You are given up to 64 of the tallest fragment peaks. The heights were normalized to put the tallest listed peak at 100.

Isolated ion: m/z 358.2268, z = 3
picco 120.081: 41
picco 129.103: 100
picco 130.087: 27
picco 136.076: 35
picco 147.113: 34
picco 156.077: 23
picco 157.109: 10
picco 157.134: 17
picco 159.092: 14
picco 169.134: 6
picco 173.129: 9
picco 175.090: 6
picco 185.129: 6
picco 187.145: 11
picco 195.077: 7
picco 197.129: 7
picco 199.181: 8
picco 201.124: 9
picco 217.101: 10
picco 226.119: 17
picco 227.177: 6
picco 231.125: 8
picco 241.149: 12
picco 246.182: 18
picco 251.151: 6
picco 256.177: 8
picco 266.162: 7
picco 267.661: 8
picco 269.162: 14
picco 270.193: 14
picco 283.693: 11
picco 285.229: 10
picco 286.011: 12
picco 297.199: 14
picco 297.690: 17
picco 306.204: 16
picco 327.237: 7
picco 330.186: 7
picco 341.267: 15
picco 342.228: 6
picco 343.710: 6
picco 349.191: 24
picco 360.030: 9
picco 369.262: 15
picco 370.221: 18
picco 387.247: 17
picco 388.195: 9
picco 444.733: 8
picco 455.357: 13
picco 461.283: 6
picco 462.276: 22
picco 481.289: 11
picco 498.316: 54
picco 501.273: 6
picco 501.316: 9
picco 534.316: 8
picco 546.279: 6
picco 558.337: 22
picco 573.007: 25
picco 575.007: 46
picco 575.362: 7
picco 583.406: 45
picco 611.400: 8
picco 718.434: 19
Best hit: RVNKLICVK
Est. probability: 99%
Modifications: none
Formula: C47H89N15O11S
Theoretical neutral mass: 1071.6587 Da
Share of listed intensity explained: 50%
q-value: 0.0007
Neutral mass: 1071.659 Da
Annotation:
y1-H2O: 129.103
b4: 498.316
a5: 583.406
b2-NH3^2: 120.081
y1: 147.113
y1-NH3: 130.087
y3: 349.191
y4: 462.276
y5-NH3: 558.337
b3: 370.221
y2: 246.182
b5-NH3^2: 297.690
b5^2: 306.204
b5-H2O^2: 297.199
b4-NH3^2: 241.149
b4-NH3: 481.289
b5: 611.400
b2: 256.177
y5: 575.362
LIC internal: 330.186
a3: 342.228

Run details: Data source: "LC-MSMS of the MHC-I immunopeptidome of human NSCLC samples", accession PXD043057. The biological material was derived from Homo sapiens. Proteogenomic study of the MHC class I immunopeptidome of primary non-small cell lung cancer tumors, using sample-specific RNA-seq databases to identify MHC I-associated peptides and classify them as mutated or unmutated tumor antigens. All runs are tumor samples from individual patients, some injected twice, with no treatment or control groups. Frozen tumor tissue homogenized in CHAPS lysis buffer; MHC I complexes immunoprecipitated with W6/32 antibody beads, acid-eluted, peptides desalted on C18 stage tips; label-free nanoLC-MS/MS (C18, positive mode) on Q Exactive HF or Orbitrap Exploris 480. Sample details: material: lung tumor tissue; clinical group: non-small cell lung carcinoma; extract: MHC class I immunoprecipitation (W6/32), eluted peptides. These are peptides measured without any protease digest.